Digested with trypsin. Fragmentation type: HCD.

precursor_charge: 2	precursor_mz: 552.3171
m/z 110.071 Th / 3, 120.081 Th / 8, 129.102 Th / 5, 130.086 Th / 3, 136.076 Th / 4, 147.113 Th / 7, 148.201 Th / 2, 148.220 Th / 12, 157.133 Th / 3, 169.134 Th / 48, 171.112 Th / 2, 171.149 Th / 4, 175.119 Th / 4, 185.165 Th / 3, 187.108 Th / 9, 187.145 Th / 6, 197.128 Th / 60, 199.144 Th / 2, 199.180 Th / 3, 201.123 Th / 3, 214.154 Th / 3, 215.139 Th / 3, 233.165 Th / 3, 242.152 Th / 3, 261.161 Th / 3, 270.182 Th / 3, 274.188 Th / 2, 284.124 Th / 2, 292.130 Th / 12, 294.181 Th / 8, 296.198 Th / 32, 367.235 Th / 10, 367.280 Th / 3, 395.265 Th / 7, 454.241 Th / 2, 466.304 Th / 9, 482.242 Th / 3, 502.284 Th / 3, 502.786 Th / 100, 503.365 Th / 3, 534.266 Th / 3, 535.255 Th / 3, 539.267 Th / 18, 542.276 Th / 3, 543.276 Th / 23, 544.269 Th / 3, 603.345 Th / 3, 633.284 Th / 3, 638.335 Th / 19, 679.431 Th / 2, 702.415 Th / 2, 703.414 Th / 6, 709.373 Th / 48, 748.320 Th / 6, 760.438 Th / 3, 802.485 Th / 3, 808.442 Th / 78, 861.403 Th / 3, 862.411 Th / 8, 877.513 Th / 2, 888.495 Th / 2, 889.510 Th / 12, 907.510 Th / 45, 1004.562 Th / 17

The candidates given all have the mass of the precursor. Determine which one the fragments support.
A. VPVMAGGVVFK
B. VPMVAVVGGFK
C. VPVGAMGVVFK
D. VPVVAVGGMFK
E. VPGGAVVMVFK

Chosen: D (VPVVAVGGMFK). Series b and y, matched ions: 8 for A, 6 for B, 8 for C, 14 for D and 6 for E.

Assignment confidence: very high
Ions assigned: imm(F) = 120.081; y1-18 = 129.102; y1-17 = 130.086; y1 = 147.113; a2 = 169.134; internal-VA = 171.112; internal-VV-28 = 171.149; b2 = 197.128; internal-VV = 199.144; internal-VVA = 270.182; y2 = 294.181; b3 = 296.198; internal-PVVA = 367.235; b4 = 395.265; b5 = 466.304; y4 = 482.242; y10(2+) = 502.786; y5 = 539.267; y6 = 638.335; y7 = 709.373; y8 = 808.442; y9 = 907.510; y10 = 1004.562